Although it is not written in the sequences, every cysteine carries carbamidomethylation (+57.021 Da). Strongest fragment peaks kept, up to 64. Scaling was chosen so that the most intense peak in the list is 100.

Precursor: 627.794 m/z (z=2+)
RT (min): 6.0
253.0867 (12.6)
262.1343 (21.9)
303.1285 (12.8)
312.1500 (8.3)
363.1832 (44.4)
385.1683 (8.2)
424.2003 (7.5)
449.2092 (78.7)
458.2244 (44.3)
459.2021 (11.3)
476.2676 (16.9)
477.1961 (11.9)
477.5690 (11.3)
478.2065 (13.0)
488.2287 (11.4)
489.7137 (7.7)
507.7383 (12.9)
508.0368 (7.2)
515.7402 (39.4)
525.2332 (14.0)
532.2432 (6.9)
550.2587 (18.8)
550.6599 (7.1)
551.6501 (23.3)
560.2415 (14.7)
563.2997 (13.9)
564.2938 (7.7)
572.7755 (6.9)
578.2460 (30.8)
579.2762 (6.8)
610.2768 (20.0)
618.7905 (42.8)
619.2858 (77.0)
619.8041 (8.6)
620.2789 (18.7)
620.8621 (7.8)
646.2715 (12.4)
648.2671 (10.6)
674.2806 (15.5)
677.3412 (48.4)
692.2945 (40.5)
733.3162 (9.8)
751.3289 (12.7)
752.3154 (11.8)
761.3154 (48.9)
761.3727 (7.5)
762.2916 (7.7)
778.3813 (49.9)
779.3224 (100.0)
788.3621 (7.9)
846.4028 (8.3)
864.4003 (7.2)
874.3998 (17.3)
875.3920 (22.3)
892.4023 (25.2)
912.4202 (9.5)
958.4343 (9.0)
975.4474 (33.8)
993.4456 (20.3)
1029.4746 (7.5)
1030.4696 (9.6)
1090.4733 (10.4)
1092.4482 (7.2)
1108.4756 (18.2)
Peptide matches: {"[Glu->pyro-Glu]-EIDHTNSLTDK": "likely"}
Precursor neutral mass: 1253.573 Da
Assignments: 779.3224 [b7] | 449.2092 [a4] | 619.2858 [precursor-NH3 2+] | 778.3813 [y7] | 761.3154 [b7-H2O] | 677.3412 [y6] | 363.1832 [y3] | 458.2244 [y8 2+] | 618.7905 [precursor-H2O 2+] | 692.2945 [b6] | 515.7402 [y9 2+] | 975.4474 [b9-H2O] | 578.2460 [b5] | 892.4023 [b8] | 875.3920 [b8-NH3] | 262.1343 [y2] | 993.4456 [b9] | 550.2587 [a5] | 1108.4756 [b10] | 874.3998 [b8-H2O] | 476.2676 [y4] | 674.2806 [b6-H2O] | 560.2415 [b5-H2O] | 563.2997 [y5] | 303.1285 [internal-TNS] | 751.3289 [a7] | 477.1961 [b4] | 488.2287 [b9-H2O 2+] | 459.2021 [b4-H2O] | 1090.4733 [b10-H2O] | 1030.4696 [y9] | 312.1500 [a3] | 762.2916 [b7-NH3] | 761.3727 [y7-NH3]

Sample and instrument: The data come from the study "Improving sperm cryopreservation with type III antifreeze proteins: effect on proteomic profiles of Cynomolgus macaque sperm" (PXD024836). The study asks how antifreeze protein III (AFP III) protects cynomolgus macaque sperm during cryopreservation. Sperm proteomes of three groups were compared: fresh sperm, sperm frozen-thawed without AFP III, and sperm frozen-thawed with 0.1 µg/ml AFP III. Experimental condition: organism: Macaca fascicularis; material: sperm. The proteins underwent trypsin digestion. Acquisition instrument: timsTOF Pro.